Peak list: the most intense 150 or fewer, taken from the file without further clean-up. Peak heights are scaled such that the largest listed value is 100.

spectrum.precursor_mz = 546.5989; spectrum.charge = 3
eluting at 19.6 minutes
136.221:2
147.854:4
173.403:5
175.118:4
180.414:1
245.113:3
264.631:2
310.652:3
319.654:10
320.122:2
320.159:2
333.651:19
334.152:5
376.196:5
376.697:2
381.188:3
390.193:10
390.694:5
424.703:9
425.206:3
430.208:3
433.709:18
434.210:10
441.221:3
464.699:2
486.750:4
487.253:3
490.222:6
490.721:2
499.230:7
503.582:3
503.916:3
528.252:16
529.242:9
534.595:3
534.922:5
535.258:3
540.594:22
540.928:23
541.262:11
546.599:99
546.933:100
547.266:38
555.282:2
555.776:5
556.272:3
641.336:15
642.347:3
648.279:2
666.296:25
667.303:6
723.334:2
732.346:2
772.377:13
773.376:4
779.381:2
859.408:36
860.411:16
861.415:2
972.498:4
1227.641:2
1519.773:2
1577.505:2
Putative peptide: ERQDHLSMLSHER (confidence 0.99)
Modifications: none
Molecular formula: C66H108N24O23S
Mass error: +0.5 ppm
Explained intensity: 90%
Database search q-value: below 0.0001
Protein: Probable acetyl-CoA acetyltransferase (FEAC_16510, A0A0D8FTW0)
Position in protein: 173-185
Observed mass: 1636.775 Da
Residues the ladder does not order: R2-D4, H11-E12
Peak labels:
175.118  y1
264.631  y4^2
333.651  b5^2
334.152  b5^2 isotope
381.188  b6-H2O^2
390.193  b6^2
390.694  b6^2 isotope
424.703  b7-H2O^2
425.206  b7-H2O^2 isotope
430.208  y7^2
433.709  b7^2
434.210  b7^2 isotope
441.221  y3
486.750  y8^2
487.253  y8^2 isotope
490.222  b8-H2O^2
490.721  b8-H2O^2 isotope
499.230  b8^2
503.582  y12^3
503.916  y12^3 isotope
528.252  y4
529.242  b4
540.594  p-H2O^3
540.928  p-H2O^3 isotope
541.262  p-H2O^3 2nd isotope
546.599  p^3
546.933  p^3 isotope
547.266  p^3 2nd isotope
555.282  y9^2
555.776  b9^2
641.336  y5
648.279  b5-H2O
666.296  b5
667.303  b5 isotope
723.334  b12-H2O^2
732.346  b12^2
772.377  y6
773.376  y6 isotope
779.381  b6
859.408  y7
860.411  y7 isotope
861.415  y7 2nd isotope
972.498  y8

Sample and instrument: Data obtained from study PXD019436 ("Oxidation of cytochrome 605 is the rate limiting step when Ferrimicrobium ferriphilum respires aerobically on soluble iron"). Biological source: Ferrimicrobium acidiphilum DSM 19497. Sample details: strain: DSM 19497; material: cells. Proteins were digested with trypsin. Instrument: Orbitrap Fusion; fragmentation: HCD.